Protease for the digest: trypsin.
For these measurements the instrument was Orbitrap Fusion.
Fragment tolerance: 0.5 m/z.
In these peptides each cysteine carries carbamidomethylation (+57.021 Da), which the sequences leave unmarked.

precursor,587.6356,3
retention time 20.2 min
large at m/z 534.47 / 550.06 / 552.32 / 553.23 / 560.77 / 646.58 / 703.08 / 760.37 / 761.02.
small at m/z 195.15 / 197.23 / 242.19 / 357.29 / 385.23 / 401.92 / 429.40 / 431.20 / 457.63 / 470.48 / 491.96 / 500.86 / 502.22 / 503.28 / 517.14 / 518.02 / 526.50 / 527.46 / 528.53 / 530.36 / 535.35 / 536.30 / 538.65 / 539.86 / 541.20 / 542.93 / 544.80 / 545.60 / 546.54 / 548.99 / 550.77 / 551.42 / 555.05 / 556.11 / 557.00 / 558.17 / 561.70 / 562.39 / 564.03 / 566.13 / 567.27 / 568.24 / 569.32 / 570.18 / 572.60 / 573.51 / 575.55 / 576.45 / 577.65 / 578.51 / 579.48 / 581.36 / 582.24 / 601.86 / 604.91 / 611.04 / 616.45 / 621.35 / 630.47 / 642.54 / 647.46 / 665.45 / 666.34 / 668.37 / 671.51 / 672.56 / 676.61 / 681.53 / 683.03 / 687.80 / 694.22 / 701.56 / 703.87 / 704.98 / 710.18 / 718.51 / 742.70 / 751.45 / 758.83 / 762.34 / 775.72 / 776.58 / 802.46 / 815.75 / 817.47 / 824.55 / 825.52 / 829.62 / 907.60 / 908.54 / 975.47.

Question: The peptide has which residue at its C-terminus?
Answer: It is arginine (R).

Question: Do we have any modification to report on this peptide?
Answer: None to report.

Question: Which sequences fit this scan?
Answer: IKDIAESTTHYAANAR
Confidence: near certain

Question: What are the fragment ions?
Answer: {"b2": 242.19, "b3": 357.29, "y4": 431.20, "y5": 502.22, "y5 isotope": 503.28, "b5": 541.20, "y10++": 546.54, "y15+++": 550.06, "y11++": 611.04, "y12++": 646.58, "y6": 665.45, "y13++": 703.08, "y14++": 760.37, "y7": 802.46, "y15++": 824.55}

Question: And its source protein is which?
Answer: Uncharacterized protein (PTZ04_00230, A0ABT5UM96), residues 34 to 49 (not unique: other genes encoding it, 1).

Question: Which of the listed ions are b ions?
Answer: b2, b3 and b5.

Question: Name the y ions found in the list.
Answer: y4, y5, y6, y7, y10, y11, y12, y13, y14 and y15.